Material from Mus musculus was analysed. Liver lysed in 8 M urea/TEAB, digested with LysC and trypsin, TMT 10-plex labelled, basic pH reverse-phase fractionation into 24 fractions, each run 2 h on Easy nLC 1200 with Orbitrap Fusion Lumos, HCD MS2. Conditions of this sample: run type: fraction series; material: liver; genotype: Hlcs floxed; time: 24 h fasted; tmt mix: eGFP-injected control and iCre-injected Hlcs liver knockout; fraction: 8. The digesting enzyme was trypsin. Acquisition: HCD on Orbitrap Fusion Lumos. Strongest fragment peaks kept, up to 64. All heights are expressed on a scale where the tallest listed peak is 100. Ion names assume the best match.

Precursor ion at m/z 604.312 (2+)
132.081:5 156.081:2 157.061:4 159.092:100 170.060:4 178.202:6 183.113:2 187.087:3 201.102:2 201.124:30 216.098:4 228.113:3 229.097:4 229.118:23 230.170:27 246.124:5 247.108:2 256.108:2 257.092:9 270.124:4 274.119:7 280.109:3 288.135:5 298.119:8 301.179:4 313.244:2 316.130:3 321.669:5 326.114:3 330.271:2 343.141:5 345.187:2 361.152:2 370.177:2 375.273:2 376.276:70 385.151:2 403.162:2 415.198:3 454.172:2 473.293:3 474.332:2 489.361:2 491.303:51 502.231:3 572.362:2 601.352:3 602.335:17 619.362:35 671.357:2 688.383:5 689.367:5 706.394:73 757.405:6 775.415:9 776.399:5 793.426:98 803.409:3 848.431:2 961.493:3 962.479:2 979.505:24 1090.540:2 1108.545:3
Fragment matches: {"y1 +K(+229.16)": 376.276, "y2 +D": 491.303, "y3 +Q": 619.362, "y4 +S": 706.394, "y5 +S": 793.426, "y6 +W": 979.505, "y7 +E": 1108.545, "b2 +VE": 229.118, "b3 +W": 415.198, "b4 +S": 502.231, "y2-H2O": 473.293, "y3-H2O": 601.352, "y3-NH3": 602.335, "y4-H2O": 688.383, "y4-NH3": 689.367, "y4-NH3++": 345.187, "y5-H2O": 775.415, "y5-NH3": 776.399, "y6-H2O": 961.493, "y6-NH3": 962.479, "y7-H2O": 1090.540, "a2": 201.124, "internal SQ": 216.098, "internal WS-CO": 246.124, "internal WS-H2O": 256.108, "internal WS": 274.119, "internal EW-CO": 288.135, "internal EW-H2O": 298.119, "internal EW": 316.130, "internal WSS-H2O": 343.141, "internal WSS": 361.152, "internal EWS-H2O": 385.151, "internal EWS": 403.162, "imm. W": 159.092, "whole tag": 230.170}
Peptide: VEWSSQDK(+229.16)
Probability correct: 99%
Modified residues: a TMT 6/10/11-plex tag on K8; Calculated monoisotopic mass: 1206.6084 Da; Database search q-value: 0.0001; From protein: Protein-glucosylgalactosylhydroxylysine glucosidase (Pgghg, Q8BP56); Location: 410-417; Neutral mass: 1206.609 Da; Residues the ladder does not order: none